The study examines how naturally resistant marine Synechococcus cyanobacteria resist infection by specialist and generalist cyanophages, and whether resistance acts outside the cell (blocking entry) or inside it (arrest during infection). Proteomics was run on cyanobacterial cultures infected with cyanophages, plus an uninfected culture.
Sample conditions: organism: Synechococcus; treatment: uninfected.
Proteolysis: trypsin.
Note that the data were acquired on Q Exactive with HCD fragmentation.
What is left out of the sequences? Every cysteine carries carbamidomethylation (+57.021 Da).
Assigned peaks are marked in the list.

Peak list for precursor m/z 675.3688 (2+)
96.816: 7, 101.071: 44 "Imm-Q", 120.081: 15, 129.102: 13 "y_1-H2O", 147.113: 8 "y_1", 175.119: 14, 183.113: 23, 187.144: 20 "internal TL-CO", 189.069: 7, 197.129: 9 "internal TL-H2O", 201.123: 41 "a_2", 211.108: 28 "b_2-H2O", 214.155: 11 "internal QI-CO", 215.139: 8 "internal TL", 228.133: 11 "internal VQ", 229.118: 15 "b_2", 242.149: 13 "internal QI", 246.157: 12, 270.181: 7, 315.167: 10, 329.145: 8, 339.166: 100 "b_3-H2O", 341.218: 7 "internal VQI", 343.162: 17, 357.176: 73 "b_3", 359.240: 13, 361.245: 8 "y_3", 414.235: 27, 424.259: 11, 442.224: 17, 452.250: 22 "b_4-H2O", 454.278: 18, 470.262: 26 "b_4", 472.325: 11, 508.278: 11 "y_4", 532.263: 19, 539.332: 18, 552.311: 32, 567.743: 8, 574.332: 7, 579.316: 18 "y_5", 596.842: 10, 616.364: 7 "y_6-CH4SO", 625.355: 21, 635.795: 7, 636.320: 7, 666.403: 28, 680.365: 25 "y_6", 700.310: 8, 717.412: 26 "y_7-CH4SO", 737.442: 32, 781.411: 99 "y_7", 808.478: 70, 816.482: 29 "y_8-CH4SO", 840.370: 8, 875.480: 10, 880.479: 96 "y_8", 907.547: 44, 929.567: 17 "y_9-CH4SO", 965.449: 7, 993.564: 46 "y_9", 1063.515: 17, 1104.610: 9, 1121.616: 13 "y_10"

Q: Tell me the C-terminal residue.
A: Lysine (K).

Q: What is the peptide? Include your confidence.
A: EVQIVTTAM[Oxidation]TLK (99%)